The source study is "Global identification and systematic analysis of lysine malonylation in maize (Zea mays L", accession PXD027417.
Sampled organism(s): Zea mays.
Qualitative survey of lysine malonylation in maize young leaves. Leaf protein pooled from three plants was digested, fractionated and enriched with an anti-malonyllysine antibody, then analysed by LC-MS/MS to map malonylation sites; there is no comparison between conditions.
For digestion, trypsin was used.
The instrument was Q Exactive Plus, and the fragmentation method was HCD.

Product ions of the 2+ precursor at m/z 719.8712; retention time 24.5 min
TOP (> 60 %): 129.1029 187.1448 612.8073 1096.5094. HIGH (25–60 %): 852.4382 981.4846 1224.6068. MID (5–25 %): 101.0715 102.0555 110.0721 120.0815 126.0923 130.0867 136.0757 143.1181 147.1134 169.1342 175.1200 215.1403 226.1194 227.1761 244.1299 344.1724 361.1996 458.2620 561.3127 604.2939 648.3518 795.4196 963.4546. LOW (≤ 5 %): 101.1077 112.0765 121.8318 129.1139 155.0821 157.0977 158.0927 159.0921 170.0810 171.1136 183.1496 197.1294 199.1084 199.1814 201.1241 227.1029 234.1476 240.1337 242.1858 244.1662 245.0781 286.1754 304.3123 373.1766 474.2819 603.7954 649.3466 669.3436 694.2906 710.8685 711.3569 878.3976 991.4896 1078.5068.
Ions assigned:
y1 +R: 175.12
y2 +W: 361.20
y3 +L: 474.28
y4 +S: 561.31
y5 +S: 648.35
y6 +F: 795.42
y7 +G: 852.44
y8 +E: 981.48
y9 +D: 1096.51
y10 +K: 1224.61
y10++: 612.81
y11++ +I: 669.34
b2 +TI: 215.14
b4 +KD: 458.26
y1-NH3: 158.09
y2-NH3: 344.17
y10-H2O++: 603.80
y10-NH3++: 604.29
b2-H2O: 197.13
a2: 187.14
parent-H2O++: 710.87
parent-NH3++: 711.36
int SL: 201.12
int IK: 242.19
int KD: 244.13
int DE: 245.08
int KDE: 373.18
Imm-K: 101.11
Imm-E: 102.06
Imm-F: 120.08
Imm-R: 129.11
Imm-W: 159.09
y5 isotope: 649.35
Shortlist: {"TIKDEGFSSLWR": "99%"}
Monoisotopic mass: 1437.7252 Da; Explained intensity: 66%; Bonds covered: 11 of 11; Neutral mass: 1437.728 Da; Order taken from the database: none